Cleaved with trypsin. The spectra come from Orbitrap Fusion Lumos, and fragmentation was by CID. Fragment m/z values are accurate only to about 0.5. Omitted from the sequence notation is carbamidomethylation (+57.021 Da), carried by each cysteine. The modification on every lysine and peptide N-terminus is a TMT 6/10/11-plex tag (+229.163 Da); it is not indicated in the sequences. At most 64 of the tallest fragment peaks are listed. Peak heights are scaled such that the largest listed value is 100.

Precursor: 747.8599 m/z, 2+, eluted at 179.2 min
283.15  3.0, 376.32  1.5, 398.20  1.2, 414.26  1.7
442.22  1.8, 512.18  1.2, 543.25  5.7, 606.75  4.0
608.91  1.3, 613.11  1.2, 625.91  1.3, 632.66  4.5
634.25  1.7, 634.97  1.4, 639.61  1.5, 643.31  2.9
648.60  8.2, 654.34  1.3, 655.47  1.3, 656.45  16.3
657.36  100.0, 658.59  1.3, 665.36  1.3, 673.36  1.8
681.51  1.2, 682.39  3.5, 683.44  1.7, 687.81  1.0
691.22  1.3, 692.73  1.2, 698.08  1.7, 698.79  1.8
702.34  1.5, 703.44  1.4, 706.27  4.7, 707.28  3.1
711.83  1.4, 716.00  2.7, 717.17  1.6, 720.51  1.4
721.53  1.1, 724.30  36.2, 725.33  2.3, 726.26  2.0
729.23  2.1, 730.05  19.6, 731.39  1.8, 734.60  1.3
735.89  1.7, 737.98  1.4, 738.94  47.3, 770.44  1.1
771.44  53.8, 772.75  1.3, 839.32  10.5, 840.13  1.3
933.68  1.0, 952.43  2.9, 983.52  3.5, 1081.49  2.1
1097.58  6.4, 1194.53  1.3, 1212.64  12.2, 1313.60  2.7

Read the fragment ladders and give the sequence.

Neutral mass 1493.705 Da (precursor m/z 747.8599, 2+).

Here is the y series, read from the C-terminus and starting from water plus a proton (19.018):
y2 283.15: +264.13 = maybe T + Y; order not shown
y ion 724.30: +441.15 = residues not identified by this step
y ion 839.32: +115.02 = D
y ion 952.43: +113.11 = L/I
y ion 1081.49: +129.06 = E
Whole peptide (MH+) minus the last y ion: 413.22 = maybe A + L/I, or P + S, after taking off the terminal +229.16; order not shown

b ladder from the N-terminus, baseline proton = 1.007:
b ion 543.25: +542.24 = residues not identified by this step
b ion 656.45: +113.20 = L/I
b ion 771.44: +114.99 = D
b ion 983.52: +212.08 = maybe D + P, or L/I + V; order not shown
b ion 1097.58: +114.06 = N
b ion 1212.64: +115.06 = D
b ion 1313.60: +100.96 = T
MH+ minus water minus the last b ion: 163.10 = Y

Combined: (413.22 Da)ELD(212.08 Da)NDTY. These steps give only the mass of each gap. Any L could be I.

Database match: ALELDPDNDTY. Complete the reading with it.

413.22: [TMT6plex]-AL, 413.284 by calculation
212.08: PD, 212.080 by calculation
Calculated mass 1493.709 Da; observed 1493.705 Da.

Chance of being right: 99%
Peaks accounted for: 283.15 y2 | 724.30 y6 | 839.32 y7 | 952.43 y8 | 1081.49 y9 | 543.25 b3 | 656.45 b4 | 771.44 b5 | 983.52 b7 | 1097.58 b8 | 1212.64 b9 | 1313.60 b10 | 706.27 y6-H2O | 738.94 prec-H2O^2 | 725.33 y6+i | 840.13 y7+i